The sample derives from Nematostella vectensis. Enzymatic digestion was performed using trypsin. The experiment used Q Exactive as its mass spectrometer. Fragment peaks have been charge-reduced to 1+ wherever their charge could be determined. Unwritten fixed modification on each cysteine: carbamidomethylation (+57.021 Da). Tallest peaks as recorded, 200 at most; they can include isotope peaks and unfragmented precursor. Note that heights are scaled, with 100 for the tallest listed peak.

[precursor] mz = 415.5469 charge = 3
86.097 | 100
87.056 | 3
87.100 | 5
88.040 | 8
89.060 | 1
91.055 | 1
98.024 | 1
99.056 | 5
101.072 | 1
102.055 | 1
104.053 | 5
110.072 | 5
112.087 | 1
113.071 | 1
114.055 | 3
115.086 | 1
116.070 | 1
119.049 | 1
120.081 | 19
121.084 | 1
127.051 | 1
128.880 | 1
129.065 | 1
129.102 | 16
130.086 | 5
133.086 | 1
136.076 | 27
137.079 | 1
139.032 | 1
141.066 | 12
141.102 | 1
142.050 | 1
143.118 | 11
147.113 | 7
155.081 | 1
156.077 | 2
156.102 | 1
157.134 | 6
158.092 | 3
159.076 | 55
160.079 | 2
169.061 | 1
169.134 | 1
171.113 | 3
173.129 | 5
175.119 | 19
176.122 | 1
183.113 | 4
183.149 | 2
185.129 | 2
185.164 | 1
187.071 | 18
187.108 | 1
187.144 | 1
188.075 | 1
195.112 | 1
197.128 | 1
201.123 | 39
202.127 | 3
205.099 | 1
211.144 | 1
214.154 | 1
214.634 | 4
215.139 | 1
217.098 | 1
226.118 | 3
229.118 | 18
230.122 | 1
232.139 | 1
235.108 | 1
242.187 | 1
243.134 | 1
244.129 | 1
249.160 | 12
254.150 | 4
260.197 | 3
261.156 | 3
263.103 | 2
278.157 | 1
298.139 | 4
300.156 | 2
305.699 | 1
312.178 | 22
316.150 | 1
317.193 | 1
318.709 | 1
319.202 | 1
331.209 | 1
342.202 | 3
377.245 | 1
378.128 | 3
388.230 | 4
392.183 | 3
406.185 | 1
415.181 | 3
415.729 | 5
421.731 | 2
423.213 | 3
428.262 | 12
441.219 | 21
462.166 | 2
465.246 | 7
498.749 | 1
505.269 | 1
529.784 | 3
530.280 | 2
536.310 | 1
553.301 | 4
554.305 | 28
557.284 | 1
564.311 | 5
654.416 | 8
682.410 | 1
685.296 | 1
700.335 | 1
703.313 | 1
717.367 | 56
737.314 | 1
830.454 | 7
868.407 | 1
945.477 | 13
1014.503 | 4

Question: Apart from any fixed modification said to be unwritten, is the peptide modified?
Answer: No, nothing to report.

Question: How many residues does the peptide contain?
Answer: 10 residues.

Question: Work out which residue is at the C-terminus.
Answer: Arginine, R.

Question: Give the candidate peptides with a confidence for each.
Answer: DALDIYIEHR 99%

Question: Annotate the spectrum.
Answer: imm(L/I) (86.097); y5 (717.367); a2 (159.076); internal LD-CO (201.123); y4 (554.305); imm(Y) (136.076); y2 (312.178); y3 (441.219); y1 (175.119); b2 (187.071); internal LD (229.118); y7 (945.477); a1 (88.040); y6 (830.454); internal AL-CO (157.134); imm(H) (110.072); imm(L/I) M+1 (87.100); y8++ (529.784); internal LD-CO M+1 (202.127); internal LDI (342.202); y3-H2O (423.213); internal DIY (392.183); y1-NH3 (158.092); b3 (300.156); a2 M+1 (160.079); internal AL (185.129); imm(R-NH3) (112.087); imm(Y) M+1 (137.079); imm(E) (102.055); b2-H2O (169.061); internal IE-CO (215.139); y5-NH3 (700.335); y1 M+1 (176.122); internal LDIY (505.269); internal LD M+1 (230.122); internal IE (243.134); b2 M+1 (188.075)

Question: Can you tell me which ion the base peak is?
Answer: m/z 86.097 is assigned as imm(L/I), that is, the immonium ion of leucine or isoleucine.

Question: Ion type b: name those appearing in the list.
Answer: b2 and b3.

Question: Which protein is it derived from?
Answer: DNA replication licensing factor MCM7 (MCM7, A7SEF9), residues 94 to 103.